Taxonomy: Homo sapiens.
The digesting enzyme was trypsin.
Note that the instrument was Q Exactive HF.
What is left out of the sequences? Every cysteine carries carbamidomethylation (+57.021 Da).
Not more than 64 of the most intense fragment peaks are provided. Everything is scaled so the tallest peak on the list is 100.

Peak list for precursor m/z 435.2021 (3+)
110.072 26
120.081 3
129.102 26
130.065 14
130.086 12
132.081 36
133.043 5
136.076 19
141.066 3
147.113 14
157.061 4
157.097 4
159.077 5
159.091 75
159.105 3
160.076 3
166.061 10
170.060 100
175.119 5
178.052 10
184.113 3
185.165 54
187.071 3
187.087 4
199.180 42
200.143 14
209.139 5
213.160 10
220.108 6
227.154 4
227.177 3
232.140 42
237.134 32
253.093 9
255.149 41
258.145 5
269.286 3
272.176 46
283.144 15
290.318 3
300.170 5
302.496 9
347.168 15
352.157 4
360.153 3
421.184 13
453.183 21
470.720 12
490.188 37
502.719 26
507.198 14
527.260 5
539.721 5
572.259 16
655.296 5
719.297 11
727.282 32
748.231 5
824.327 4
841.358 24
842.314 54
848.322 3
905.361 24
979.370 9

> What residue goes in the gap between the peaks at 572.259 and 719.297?
The gap comes to 147.038. The residue that fits is methionine (M) with oxidation, residue mass 147.035.

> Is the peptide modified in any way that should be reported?
Yes. On the peptide: oxidation on M6.

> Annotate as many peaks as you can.
* 159.091 = imm W
* 272.176 = a2
* 110.072 = imm H
* 502.719 = y8++
* 129.102 = y1-H2O
* 841.358 = y7-CH4SO
* 905.361 = y7
* 453.183 = y7++
* 572.259 = y4
* 147.113 = y1
* 421.184 = y7-CH4SO++
* 470.720 = y8-CH4SO++
* 130.086 = y1-NH3
* 719.297 = y5
* 655.296 = y5-CH4SO
* 133.043 = imm C(cam)
* 300.170 = b2
* 258.145 = y2-NH3
* 360.153 = y5++

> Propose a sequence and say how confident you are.
WLVGEM[+15.9949]HCQK
Conf.: almost certain

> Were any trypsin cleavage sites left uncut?
No site was missed.

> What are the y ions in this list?
y1, y4, y5, y7 and y8.

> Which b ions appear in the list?
b2.

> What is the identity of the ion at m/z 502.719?
m/z 502.719 = y8++; the last 8 residues (VGEMHCQK), charge 2+.